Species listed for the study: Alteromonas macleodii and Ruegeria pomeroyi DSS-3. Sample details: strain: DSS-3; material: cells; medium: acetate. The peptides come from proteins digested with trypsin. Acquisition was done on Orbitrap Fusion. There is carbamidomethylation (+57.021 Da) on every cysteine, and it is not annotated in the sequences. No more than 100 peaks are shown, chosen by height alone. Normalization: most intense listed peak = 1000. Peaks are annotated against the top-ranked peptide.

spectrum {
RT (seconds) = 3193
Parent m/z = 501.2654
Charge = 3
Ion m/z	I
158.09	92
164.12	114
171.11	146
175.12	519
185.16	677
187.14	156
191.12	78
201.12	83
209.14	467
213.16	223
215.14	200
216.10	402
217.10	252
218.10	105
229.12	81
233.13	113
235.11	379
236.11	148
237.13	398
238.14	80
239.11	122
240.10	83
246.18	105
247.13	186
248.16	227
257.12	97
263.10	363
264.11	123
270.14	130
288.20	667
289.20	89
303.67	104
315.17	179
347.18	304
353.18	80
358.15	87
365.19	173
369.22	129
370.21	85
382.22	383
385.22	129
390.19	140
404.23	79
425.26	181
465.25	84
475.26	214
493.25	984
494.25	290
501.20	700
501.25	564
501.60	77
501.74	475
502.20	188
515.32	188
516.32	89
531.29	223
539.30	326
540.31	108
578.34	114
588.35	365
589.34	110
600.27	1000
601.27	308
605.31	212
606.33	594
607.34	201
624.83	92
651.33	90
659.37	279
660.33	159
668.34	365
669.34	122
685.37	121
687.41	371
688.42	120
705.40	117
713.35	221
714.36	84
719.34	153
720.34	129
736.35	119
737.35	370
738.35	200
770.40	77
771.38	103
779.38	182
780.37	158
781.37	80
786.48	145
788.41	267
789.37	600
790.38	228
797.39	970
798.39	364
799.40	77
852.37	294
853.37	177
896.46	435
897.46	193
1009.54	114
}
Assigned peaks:
  175.12 y1 +R
  288.20 y2 +L
  425.26 y3 +H
  539.30 y4 +N
  668.34 y5 +E
  797.39 y6 +E
  896.46 y7 +V
  1009.54 y8 +L
  237.13 b2 +HV
  365.19 b3 +Q
  493.25 b4 +Q
  247.13 b4^2
  606.33 b5 +L
  303.67 b5^2
  705.40 b6 +V
  158.09 y1-17
  779.38 y6-18
  780.37 y6-17
  390.19 y6-18^2
  347.18 b3-18
  209.14 a2
  465.25 a4
  578.34 a5
  370.21 int(QQL)
  238.14 b2+i
  289.20 y2+i
  494.25 b4+i
  540.31 y4+i
  607.34 b5+i
  669.34 y5+i
  781.37 y6-17+i
  798.39 y6+i
  799.40 y6+2i
  897.46 y7+i
Call: HVQQLVEENHLR
How sure: 99%
Lower-ranked matches: none
Molecular formula: C64H104N22O20
Precursor mass error: -3.6 ppm
Backbone bonds with an ion: 10 of 11
Protein match: Isocitrate dehydrogenase [NADP] (icd, Q5LKR6)
Protein's organism: Ruegeria pomeroyi
Precursor neutral mass: 1500.774 Da
Likely co-fragmented peptide: DRGGDVIEGSPTAVK, 3+, precursor 500.93. Ions: y2 246.18, b5 501.20, y5 515.32, b6 600.27, y7 659.37, b7 713.35, y8 788.41